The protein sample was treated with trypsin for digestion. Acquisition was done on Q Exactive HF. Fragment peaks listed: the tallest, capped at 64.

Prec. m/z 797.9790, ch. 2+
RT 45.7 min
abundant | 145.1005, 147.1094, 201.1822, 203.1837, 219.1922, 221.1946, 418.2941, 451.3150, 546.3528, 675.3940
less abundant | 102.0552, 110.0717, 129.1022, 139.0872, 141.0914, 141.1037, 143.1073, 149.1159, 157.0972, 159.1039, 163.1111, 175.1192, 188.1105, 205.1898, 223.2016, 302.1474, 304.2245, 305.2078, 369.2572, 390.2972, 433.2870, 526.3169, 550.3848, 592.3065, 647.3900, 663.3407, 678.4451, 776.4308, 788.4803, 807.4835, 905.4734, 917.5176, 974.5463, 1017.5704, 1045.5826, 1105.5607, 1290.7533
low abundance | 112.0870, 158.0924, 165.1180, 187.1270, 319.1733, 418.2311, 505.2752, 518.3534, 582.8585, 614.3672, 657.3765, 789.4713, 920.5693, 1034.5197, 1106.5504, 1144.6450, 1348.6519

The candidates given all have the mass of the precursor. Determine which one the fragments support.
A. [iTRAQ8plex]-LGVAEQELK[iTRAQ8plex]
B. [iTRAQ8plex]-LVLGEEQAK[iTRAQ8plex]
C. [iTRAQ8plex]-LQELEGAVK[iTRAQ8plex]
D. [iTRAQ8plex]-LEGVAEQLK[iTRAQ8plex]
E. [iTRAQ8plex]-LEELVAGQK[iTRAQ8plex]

C, which is [iTRAQ8plex]-LQELEGAVK[iTRAQ8plex].

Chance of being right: 99%
Fragment ions: b1 418.29 | y1 451.32 | b3 675.39 | b2 546.35 | b7 1045.58 | b4 788.48 | b6 974.55 | b5 917.52 | y4 678.45 | a1 390.30 | y2 550.38 | imm E 102.06 | y5 807.48 | b3-H2O 657.38 | y6 920.57 | b8 1144.65 | precursor-NH3++ 789.47 | a2 518.35